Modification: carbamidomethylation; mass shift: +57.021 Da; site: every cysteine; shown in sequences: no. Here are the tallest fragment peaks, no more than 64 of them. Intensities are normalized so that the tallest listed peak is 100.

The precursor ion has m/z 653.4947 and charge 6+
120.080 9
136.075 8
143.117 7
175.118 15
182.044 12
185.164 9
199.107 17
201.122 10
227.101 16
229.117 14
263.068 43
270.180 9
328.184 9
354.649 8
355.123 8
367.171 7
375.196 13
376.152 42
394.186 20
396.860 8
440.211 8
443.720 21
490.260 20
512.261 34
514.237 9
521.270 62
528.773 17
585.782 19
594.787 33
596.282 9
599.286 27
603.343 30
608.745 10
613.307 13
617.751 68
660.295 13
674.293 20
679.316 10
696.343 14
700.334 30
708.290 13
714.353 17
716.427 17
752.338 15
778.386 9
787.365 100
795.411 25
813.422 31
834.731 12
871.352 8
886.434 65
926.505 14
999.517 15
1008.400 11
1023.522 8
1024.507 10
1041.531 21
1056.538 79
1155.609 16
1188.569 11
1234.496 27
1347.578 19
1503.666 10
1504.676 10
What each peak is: F immonium 120.080; Y immonium 136.075; y1 175.118; PE-28 internal 199.107; VT internal 201.122; PE internal 227.101; LD internal 229.117; DM[Oxidation] internal 263.068; LVG internal 270.180; VLD internal 328.184; b3 367.171; y3 375.196; LDM[Oxidation] internal 376.152; y7(2+) 394.186; y8(2+) 443.720; b4 514.237; b9(2+) 521.270; y10(2+) 528.773; b10-18(2+) 585.782; b10(2+) 594.787; b5-17 596.282; y5 599.286; b5 613.307; b6-18 696.343; y6 700.334; b6 714.353; y7 787.365; b7-18 795.411; b7 813.422; y23(3+) 834.731; y8 886.434; b8 926.505; y9 999.517; b9-18 1023.522; b9-17 1024.507; b9 1041.531; y10 1056.538; y11 1155.609; b10 1188.569
Candidate: QTHFVTVLDM[Oxidation]LLPEGATDHYFTDLVGLVSTSHAER, 99%
Calculated monoisotopic mass: 3914.9149 Da
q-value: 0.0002
Protein match: Dolichyl-diphosphooligosaccharide--protein glycosyltransferase subunit 1 (OST1, P41543)
Location: 284-318

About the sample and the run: The origin of the sample is Saccharomyces cerevisiae. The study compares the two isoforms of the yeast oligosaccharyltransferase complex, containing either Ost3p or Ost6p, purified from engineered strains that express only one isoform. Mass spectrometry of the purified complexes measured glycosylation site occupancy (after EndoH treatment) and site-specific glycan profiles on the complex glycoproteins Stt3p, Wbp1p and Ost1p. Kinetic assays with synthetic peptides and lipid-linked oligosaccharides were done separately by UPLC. Sample conditions: strain: BY4742 derivative; material: purified oligosaccharyltransferase complex; genotype: OST3 complex only (ost6 deletion, OST3 overexpression, OST4-1D4 tag); extract: tryptic peptides, EndoH deglycosylated. Protein cleavage by trypsin. Setup: Q Exactive, HCD.